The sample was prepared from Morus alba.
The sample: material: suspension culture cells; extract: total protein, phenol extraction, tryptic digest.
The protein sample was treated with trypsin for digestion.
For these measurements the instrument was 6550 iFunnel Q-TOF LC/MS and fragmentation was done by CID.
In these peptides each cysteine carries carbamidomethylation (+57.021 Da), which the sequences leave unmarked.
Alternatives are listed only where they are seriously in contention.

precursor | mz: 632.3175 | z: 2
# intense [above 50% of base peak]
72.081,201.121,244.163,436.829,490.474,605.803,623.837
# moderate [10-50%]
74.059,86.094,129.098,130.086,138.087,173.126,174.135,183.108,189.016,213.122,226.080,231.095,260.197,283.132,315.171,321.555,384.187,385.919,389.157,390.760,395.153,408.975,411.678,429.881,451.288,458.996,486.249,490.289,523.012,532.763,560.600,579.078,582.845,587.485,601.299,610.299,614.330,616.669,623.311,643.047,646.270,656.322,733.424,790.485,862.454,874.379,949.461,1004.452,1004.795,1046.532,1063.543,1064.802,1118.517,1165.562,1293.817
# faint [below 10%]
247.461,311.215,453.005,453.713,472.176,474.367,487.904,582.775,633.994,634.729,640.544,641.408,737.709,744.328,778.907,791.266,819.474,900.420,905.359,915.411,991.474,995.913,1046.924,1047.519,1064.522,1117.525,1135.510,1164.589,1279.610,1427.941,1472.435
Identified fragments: 201.121 (b2) | 72.081 (immonium V) | 173.126 (a2) | 260.197 (y2) | 490.289 (y4) | 1004.452 (b9) | 646.270 (b6) | 623.311 (prec-H2O²⁺) | 130.086 (y1-NH3) | 315.171 (b3) | 384.187 (b4-H2O) | 862.454 (y7) | 86.094 (immonium L/I) | 1063.543 (y9) | 1164.589 (y10) | 1117.525 (b10)
Match: VTNSEDKTELK
Assignment confidence: 90%
Next best: none
PTMs: none; Formula: C52H90N14O22; Theoretical neutral mass: 1262.6354 Da; Bond coverage: 8 of 10; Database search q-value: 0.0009; Observed mass: 1262.620 Da